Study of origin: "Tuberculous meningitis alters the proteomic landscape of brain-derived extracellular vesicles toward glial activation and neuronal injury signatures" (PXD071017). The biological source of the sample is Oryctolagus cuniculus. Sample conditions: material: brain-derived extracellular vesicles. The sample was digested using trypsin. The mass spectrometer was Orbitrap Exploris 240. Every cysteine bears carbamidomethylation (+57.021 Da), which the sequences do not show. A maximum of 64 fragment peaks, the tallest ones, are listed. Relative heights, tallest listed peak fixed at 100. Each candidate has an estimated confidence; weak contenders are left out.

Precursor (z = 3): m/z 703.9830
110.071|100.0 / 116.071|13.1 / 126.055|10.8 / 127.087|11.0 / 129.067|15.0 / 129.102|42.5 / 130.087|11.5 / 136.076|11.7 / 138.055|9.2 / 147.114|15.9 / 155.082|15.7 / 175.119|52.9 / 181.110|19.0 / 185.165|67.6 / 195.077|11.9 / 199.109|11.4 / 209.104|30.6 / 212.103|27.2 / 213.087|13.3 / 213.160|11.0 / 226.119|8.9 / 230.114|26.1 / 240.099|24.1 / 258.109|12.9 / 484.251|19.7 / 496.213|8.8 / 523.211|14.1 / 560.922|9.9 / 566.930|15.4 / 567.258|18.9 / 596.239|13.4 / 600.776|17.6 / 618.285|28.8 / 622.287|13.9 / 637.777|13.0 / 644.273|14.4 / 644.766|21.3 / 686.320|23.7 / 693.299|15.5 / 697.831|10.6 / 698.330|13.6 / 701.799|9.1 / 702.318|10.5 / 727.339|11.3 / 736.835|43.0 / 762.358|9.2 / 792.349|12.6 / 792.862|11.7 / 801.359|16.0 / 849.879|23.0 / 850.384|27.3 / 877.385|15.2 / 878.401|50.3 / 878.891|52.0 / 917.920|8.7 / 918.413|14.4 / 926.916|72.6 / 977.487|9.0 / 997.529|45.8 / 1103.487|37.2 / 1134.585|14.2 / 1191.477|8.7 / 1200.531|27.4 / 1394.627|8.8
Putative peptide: QEPGPETQSEEEERPPDR
How sure: 0.99
Alternative assignments: -
Modifications: none
Molecular formula: C85H132N26O37
Monoisotopic mass: 2108.9247 Da
Precursor mass error: +1.2 ppm
Intensity explained: 34%
From protein: Chloride intracellular channel protein 6 (CLIC6, Q9N2G5)
Labelled peaks:
175.12: y1
484.25: y4
622.29: y10 2+
686.32: y11 2+
736.84: y12 2+
801.36: y13 2+
849.88: y14 2+
878.40: y15 2+
926.92: y16 2+
618.29: y16 3+
258.11: b2
792.35: y13-H2O 2+
917.92: y16-H2O 2+
918.41: y16-NH3 2+
240.10: b2-H2O
230.11: a2
850.38: y14 2+ M+1